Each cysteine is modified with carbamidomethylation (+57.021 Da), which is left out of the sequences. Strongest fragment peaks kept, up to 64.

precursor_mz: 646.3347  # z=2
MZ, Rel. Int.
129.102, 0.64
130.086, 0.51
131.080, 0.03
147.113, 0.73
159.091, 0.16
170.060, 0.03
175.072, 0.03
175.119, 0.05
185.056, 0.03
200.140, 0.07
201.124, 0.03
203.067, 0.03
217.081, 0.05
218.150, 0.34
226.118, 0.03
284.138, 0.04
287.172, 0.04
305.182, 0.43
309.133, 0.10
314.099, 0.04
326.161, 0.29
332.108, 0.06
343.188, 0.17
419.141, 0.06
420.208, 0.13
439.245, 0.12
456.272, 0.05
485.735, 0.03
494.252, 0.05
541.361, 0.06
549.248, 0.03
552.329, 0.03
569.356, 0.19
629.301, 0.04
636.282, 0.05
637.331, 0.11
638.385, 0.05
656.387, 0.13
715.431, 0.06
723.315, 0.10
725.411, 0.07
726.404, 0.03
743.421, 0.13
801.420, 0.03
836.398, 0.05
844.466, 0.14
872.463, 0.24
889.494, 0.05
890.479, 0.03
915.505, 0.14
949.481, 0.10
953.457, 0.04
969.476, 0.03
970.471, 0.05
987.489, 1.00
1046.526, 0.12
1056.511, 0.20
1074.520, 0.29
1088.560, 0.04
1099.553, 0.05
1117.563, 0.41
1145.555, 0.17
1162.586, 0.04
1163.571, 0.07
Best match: WRLLSSEDSAK
Confidence in the match: 0.99
Elemental formula: C56H90N16O19; Mass error: -1.5 ppm; Matched intensity: 90%; Bonds covered: 9 of 10; Precursor neutral mass: 1290.655 Da
Explained peaks:
129.102  y1-H2O
130.086  y1-NH3
147.113  y1
159.091  imm W
175.072  internal-SS
185.056  internal-DS-H2O
200.140  y2-H2O
201.124  y2-NH3
203.067  internal-DS
217.081  internal-SE
218.150  y2
287.172  y3-H2O
305.182  y3
314.099  internal-SED-H2O
326.161  b2-NH3
332.108  internal-SED
343.188  b2
419.141  internal-SSED
420.208  y4
439.245  b3-NH3
456.272  b3
485.735  b8-NH3 2+
494.252  b8 2+
541.361  a4
549.248  y5
552.329  b4-NH3
569.356  b4
636.282  y6
637.331  precursor-H2O 2+
656.387  b5
723.315  y7
725.411  b6-H2O
743.421  b6
836.398  y8
844.466  a7
872.463  b7
949.481  y9
969.476  b8-H2O
970.471  b8-NH3
987.489  b8
1046.526  a9
1056.511  b9-H2O
1074.520  b9
1088.560  y10-NH3
1117.563  a10
1145.555  b10

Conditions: Recorded for this sample: run type: standard. Fragmentation was done with HCD. Origin: chemical peptide synthesis.